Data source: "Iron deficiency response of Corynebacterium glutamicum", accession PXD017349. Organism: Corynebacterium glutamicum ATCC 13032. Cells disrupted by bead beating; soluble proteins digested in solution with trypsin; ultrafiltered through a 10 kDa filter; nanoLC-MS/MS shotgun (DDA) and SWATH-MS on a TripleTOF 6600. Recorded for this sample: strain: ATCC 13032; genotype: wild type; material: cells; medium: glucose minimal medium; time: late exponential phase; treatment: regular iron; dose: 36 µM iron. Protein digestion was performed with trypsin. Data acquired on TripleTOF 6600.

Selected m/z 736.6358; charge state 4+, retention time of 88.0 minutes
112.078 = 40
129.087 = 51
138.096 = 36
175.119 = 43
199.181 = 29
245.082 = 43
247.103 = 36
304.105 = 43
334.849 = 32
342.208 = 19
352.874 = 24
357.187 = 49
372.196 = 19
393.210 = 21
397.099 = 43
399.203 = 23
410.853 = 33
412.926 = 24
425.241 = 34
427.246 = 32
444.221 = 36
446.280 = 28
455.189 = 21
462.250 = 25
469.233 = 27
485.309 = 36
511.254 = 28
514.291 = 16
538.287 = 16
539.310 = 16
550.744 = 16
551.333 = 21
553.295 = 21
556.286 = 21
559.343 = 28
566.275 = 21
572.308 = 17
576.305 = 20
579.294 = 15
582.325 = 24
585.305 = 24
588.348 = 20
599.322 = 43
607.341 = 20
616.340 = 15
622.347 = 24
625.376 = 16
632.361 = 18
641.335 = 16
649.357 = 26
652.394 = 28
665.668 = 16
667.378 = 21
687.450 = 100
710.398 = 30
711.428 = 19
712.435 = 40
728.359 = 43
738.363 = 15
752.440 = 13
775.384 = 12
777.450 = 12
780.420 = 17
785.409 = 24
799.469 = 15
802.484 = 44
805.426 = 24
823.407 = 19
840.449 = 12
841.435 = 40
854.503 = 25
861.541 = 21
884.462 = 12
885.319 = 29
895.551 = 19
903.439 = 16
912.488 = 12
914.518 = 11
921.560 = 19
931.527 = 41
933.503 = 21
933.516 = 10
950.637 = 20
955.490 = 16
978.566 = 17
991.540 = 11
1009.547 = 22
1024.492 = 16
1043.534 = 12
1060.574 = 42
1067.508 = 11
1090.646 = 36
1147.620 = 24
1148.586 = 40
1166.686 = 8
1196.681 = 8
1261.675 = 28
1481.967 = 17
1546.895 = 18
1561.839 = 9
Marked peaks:
175.119	y1 +R
446.280	y4 +TVA
687.450	y6 +KI
802.484	y7 +D
931.527	y8 +E
1060.574	y9 +E
903.439	y16^2+
728.359	b6
841.435	b7 +I
1043.534	y9-NH3
933.503	b17-H2O^2+
Interpretation: NKELQDIIAILGMDELSEEDKITVAR
Confidence: 90%
PTMs: none; Error: -4.4 ppm; Source protein: ATP synthase subunit beta (atpD, P42464); Residues: 388-413; Organism: Corynebacterium glutamicum; Neutral mass: 2942.514 Da